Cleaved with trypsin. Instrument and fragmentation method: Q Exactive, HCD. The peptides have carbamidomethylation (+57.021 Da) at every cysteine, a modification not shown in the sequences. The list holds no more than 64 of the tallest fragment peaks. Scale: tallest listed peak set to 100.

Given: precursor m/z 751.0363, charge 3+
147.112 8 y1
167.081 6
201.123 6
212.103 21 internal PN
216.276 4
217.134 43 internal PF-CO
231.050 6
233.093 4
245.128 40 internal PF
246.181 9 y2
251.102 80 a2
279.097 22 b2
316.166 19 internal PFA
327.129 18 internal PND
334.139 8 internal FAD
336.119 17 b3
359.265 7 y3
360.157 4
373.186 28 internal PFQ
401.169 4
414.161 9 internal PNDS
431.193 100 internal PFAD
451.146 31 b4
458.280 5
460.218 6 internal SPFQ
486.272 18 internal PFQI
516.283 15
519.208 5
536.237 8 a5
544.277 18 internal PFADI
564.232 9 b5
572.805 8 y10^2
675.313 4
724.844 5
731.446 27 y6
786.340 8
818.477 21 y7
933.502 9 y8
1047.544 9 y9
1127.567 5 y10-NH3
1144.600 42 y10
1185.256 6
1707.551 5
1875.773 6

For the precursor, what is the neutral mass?
In daltons, 2250.087, from (m/z − 1.00728) × 3.

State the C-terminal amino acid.
K (lysine).

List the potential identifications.
DYGDLPFADIPNDSPFQIVK - 99%

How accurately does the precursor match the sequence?
Computed m/z 751.0354, giving +1.2 ppm error.

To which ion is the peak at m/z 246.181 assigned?
Identity of m/z 246.181: y2 - the last 2 residues (VK), charge 1+.

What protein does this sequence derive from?
Arginase-1 (ARG1, P05089), residues 49 to 68.